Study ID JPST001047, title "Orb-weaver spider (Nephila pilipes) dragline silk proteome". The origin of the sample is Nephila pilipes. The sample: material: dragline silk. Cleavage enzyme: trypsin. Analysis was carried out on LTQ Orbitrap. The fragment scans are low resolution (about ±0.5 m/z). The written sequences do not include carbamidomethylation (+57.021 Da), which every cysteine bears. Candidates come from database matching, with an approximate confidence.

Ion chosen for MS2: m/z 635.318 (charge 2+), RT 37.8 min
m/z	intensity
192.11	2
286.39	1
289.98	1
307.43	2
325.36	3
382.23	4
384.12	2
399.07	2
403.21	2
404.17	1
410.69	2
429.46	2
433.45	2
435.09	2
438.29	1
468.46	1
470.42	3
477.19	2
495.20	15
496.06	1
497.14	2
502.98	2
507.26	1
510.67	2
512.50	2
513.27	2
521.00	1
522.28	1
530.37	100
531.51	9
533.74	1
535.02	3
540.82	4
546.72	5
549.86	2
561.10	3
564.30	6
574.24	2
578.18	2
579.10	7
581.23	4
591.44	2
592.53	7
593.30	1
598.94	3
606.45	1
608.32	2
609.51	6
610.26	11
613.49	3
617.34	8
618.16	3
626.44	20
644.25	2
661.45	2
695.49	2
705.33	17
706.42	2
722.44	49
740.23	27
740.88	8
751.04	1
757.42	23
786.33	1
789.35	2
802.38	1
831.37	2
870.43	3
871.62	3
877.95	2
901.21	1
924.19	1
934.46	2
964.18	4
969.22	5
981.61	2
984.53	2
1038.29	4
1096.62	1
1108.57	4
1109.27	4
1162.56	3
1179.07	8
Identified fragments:
382.23,b7-H2O
495.20,b8-H2O
496.06,b8-H2O 13C
530.37,y6
531.51,y6 13C
610.26,b9-NH3
626.44,p-H2O++
722.44,b10-H2O
740.23,b10
757.42,y8
870.43,y9
981.61,b13
984.53,y11
1038.29,b14
Sequence: GGGGGGGLNIPSGGGR (0.98)
Modified residues: none | Calculated monoisotopic mass: 1268.6222 Da | Share of listed intensity explained: 58% | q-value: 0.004 | Protein match: Uncharacterized protein (NPIL_72661, A0A8X6MMH5) | Residues: 373-388 | Taxon: Nephila pilipes | Measured neutral mass: 1268.621 Da | Cleavage: one end was not made by the enzyme | Residues the ladder does not order: N9-I10, P11-G13, G15-R16